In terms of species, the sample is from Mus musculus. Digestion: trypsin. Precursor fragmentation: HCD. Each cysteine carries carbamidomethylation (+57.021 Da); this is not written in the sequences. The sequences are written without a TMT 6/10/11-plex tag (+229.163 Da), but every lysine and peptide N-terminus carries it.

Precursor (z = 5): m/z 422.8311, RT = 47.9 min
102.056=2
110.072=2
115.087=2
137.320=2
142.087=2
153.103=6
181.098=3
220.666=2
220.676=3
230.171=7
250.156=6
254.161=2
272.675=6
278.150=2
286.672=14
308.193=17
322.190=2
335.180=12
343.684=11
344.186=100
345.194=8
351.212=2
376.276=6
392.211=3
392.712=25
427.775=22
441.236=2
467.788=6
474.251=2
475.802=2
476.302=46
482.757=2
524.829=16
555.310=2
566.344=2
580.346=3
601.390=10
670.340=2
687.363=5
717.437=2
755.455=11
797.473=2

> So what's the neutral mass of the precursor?
(m/z − 1.00728) × 5 = 2109.119 Da.

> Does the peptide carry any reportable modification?
Yes. Modification list: phosphorylation on T7.

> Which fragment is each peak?
376.276 -> y1+ +K, 601.390 -> y3+ +PQ, 427.775 -> y5++ +PR, 476.302 -> y6++ +P, 524.829 -> y7++ +P, 286.672 -> b3++ +RGE, 687.363 -> b4+ +D, 344.186 -> b4++, 392.712 -> b5++ +P, 441.236 -> b6++ +P, 467.788 -> y6-NH3++, 566.344 -> y8-H3PO4++, 555.310 -> b3-NH3+, 670.340 -> b4-NH3+, 335.180 -> b4-H2O++, 482.757 -> b7-H3PO4++, 254.161 -> internal-PR, 351.212 -> internal-PPR, 102.056 -> imm. E, 230.171 -> cleaved tag

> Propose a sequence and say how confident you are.
RGEDPPT[+79.9663]PPPRPQK
Conf.: very high

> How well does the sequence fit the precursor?
m/z (calc) = 422.8300; error = +2.5 ppm.

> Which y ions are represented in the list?
y1, y3, y5, y6 and y7.

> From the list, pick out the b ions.
b3, b4, b5 and b6.

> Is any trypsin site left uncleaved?
Yes; the enzyme missed 1, after R1.